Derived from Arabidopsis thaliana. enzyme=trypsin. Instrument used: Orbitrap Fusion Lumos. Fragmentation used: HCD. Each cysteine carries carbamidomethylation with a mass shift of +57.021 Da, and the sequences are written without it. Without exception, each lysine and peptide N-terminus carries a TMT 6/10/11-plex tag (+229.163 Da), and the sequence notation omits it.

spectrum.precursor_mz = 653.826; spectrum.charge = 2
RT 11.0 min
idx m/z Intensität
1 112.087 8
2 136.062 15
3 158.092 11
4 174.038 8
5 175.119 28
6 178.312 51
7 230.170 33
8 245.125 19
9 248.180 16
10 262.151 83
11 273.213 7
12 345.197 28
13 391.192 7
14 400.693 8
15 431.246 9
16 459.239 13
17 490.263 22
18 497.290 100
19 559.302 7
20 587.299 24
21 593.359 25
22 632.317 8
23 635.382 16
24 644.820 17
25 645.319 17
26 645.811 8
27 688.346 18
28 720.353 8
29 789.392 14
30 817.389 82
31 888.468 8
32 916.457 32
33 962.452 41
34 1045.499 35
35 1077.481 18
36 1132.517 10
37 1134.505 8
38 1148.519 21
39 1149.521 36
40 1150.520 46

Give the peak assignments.
* 175.119 = y1 +R
* 262.151 = y2 +S
* 391.192 = y3 +E
* 490.263 = y4 +V
* 720.353 = y6 +TE
* 962.452 = y8 +NQ
* 345.197 = b1 +D
* 459.239 = b2 +N
* 587.299 = b3 +Q
* 688.346 = b4 +T
* 817.389 = b5 +E
* 916.457 = b6 +V
* 1045.499 = b7 +E
* 158.092 = y1-NH3
* 245.125 = y2-NH3
* 431.246 = a2
* 559.302 = a3
* 789.392 = a5
* 888.468 = a6
* 644.820 = p-H2O++
* 112.087 = imm. R-NH3
* 230.170 = tag ion
* 645.319 = p-H2O++ isotope

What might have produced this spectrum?
DNQTEVESR
Assignment confidence: firm, 99%
Lower-ranked matches: none in contention

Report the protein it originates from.
High mobility group B protein 5 (HMGB5, O49597), residues 3 to 11 (not unique: other genes encoding it, 1).

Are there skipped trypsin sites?
No, none.

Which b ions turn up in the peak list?
b1, b2, b3, b4, b5, b6 and b7.

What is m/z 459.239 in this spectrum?
mz=459.239; ion=b2; description=the first 2 residues (DN), charge 1+